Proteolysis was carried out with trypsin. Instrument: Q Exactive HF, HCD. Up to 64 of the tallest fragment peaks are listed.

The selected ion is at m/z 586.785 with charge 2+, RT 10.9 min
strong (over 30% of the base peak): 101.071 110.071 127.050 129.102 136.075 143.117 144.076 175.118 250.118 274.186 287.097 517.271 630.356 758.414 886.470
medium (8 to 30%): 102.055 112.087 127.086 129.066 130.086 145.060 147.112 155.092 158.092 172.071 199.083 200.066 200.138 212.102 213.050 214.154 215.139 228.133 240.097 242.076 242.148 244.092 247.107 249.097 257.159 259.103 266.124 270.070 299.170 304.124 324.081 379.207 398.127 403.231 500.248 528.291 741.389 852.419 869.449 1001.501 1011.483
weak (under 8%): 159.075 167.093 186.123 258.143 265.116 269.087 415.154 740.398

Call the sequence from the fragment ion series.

Charge 2+ and m/z 586.785 put the neutral mass of the precursor at 1171.555 Da.

Reading from the C-terminal end, the y series starts at water plus a proton (19.018):
y1 175.118: +156.100 = R
y2 274.186: +99.068 = V
y3 403.231: +129.045 = E
y4 517.271: +114.040 = N
y5 630.356: +113.085 = L/I
y6 758.414: +128.058 = Q
y7 886.470: +128.056 = Q
y8 1001.501: +115.031 = D
From the last y ion to the intact peptide (MH+): 171.06 = N with the terminal +57.02

b ladder as read from the N-terminus, with a proton (1.007) as the base:
b1 172.071: +171.064 = N with the terminal +57.02
b2 287.097: +115.026 = D
b3 415.154: +128.057 = Q

Matched to (cam)-NDQQLNEVR, 1171.558 Da calc. Caveat: nothing in these steps tells L from I.

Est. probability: 90%
Matched peaks: y1 (175.118), y2 (274.186), y3 (403.231), y4 (517.271), y5 (630.356), y6 (758.414), y7 (886.470), y8 (1001.501), b1 (172.071), b2 (287.097), b3 (415.154), y1-NH3 (158.092), y2-NH3 (257.159), y4-NH3 (500.248), y6-H2O (740.398), y6-NH3 (741.389), y7-NH3 (869.449), b2-H2O (269.087), b2-NH3 (270.070), b3-NH3 (398.127), a1 (144.076), a2 (259.103), internal-LN-CO (200.138), internal-QL-CO (214.154), internal-LN (228.133), internal-QL (242.148), internal-DQ (244.092), Q immonium (101.071), E immonium (102.055), R-NH3 immonium (112.087)